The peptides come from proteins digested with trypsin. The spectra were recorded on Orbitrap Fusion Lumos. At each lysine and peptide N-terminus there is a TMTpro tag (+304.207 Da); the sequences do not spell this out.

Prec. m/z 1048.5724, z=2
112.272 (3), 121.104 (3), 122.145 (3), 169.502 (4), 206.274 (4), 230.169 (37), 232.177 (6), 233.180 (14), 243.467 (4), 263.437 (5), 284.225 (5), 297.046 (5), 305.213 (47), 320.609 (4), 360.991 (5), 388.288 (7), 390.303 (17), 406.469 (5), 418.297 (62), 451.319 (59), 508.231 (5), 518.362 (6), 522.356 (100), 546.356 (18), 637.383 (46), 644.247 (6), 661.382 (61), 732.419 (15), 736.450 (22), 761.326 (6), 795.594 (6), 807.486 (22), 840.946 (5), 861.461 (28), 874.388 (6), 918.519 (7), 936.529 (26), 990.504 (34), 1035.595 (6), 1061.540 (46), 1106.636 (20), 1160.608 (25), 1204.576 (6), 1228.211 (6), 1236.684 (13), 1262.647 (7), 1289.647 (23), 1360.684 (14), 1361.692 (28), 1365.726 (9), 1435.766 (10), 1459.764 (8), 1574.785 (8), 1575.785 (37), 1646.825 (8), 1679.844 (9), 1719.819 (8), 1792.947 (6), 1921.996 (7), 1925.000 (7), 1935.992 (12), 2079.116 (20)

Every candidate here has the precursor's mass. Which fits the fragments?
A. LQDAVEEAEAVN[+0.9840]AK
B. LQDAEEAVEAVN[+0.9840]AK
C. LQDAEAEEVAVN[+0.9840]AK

Candidate B. Matched fragment ions of the b and y series: 16 for A, 21 for B and 17 for C.

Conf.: 99%
Peak labels: 305.213 is cleaved tag, 390.303 is a1, 418.297 is b1, 451.319 is y1, 518.362 is a2, 522.356 is y2, 546.356 is b2, 637.383 is y3, 661.382 is b3, 732.419 is b4, 736.450 is y4, 807.486 is y5, 861.461 is b5, 918.519 is y6-H2O, 936.529 is y6, 990.504 is b6, 1035.595 is y7, 1061.540 is b7, 1106.636 is y8, 1160.608 is b8, 1289.647 is b9, 1360.684 is b10, 1435.766 is y11, 1459.764 is b11, 1574.785 is b12